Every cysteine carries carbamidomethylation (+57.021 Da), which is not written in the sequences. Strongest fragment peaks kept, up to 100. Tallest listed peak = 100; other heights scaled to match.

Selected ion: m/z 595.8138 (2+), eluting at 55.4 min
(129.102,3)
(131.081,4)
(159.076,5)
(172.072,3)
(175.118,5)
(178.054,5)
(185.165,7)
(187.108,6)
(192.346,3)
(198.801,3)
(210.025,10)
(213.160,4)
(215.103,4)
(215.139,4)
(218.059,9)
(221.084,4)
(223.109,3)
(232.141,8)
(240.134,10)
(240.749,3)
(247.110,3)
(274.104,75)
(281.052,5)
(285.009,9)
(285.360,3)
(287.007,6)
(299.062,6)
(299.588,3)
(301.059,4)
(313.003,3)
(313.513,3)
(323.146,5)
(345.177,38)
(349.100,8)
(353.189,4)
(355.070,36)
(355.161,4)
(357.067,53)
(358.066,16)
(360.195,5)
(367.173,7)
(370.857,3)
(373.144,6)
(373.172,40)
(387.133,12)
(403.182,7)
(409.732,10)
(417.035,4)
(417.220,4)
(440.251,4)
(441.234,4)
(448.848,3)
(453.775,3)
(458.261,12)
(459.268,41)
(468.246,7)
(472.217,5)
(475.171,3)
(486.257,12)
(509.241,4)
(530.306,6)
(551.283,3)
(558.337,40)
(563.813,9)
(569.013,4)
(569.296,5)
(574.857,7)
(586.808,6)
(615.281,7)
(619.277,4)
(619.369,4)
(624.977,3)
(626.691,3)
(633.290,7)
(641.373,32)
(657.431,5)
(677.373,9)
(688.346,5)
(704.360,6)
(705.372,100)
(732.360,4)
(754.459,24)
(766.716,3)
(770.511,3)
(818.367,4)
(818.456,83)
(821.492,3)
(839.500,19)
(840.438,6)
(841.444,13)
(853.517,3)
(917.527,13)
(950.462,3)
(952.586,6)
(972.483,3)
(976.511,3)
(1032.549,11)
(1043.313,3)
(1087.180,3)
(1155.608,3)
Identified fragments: a2 at 131.081; b2 at 159.076; internal-NG at 172.072; y1 at 175.118; internal-VI-CO at 185.165; internal-DV-CO at 187.108; internal-VI at 213.160; internal-DV at 215.103; y2 at 232.141; internal-M(ox)V at 247.110; b3 at 274.104; a4 at 345.177; y6^2 at 353.189; b4-H2O at 355.161; internal-VIM(ox) at 360.195; b4 at 373.172; y7^2 at 409.732; a5 at 458.261; y4 at 459.268; b5-H2O at 468.246; b5 at 486.257; y5 at 558.337; parent-CH4SO^2 at 563.813; b6-CH4SO at 569.296; parent-H2O^2 at 586.808; b6-H2O at 615.281; b6 at 633.290; y6-CH4SO at 641.373; y6-NH3 at 688.346; y6 at 705.372; b7 at 732.360; y7-CH4SO at 754.459; y7 at 818.456; y8 at 917.527; y9 at 1032.549
Best hit: TGDVIM(ox)VLNGR (prob. 99%)
Calculated monoisotopic mass: 1189.6125 Da; Error: +0.5 ppm; Cleavages seen: 8 of 10; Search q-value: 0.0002; Protein match: Probable nicotinate-nucleotide pyrophosphorylase [carboxylating] (nadC, A0A916KN84); Protein positions: 78-88; Protein's organism: Dehalococcoides mccartyi; Order not shown by the fragments: T1-G2, L8-N9

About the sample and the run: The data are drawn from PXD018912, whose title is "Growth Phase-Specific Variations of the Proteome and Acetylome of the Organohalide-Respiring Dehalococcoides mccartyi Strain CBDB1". The biological material was derived from Dehalococcoides mccartyi CBDB1. Experimental condition: strain: CBDB1; material: cells; medium: carbonate-buffered synthetic medium with acetate, hydrogen and 1,2,3-trichlorobenzene. Enzyme: trypsin.